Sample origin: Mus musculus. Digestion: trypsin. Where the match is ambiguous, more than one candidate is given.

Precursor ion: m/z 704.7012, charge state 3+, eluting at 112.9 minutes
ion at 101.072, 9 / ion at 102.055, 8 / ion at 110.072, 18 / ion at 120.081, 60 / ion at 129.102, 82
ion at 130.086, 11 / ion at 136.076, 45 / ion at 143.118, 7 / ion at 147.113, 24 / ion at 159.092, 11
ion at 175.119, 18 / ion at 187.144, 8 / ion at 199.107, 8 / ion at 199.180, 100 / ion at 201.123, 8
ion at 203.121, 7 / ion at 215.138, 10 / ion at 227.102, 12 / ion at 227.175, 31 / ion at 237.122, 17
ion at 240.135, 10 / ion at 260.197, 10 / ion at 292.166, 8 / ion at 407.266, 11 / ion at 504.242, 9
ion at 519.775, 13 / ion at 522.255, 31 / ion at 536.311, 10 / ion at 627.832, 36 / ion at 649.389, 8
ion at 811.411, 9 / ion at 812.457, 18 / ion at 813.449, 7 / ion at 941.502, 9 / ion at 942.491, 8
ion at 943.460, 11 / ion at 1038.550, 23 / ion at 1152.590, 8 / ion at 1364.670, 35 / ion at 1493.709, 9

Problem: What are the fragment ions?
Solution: imm E = 102.055, imm F = 120.081, y(1)-H2O = 129.102, y(1)-NH3 = 130.086, imm Y = 136.076, y(1) = 147.113, int. IT-CO = 187.144, int. EP-CO = 199.107, a(2) = 199.180, int. IT = 215.138, int. EP = 227.102, b(2) = 227.175, y(2) = 260.197, int. YK = 292.166, y(3) = 407.266, y(8) 2+ = 519.775, int. TYKE = 522.255, y(4) = 536.311, y(5) = 649.389, y(13) 2+ = 811.411, y(6) = 812.457, y(7) = 941.502, b(8)-H2O = 942.491, y(15) 2+ = 943.460, y(8) = 1038.550, y(9) = 1152.590, y(11) = 1364.670, y(12) = 1493.709

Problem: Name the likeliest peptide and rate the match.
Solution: IITYKEPDNPEYLEFLK
Estimated confidence: secure, 99%
Close rivals: none

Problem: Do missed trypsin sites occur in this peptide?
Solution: 1 missed, following K5.

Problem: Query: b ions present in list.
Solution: b2.

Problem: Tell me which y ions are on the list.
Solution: y1, y2, y3, y4, y5, y6, y7, y8, y9, y11, y12, y13 and y15.

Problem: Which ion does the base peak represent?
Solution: m/z 199.180 is due to a(2), that is, the first 2 residues (II), charge 1+, minus CO.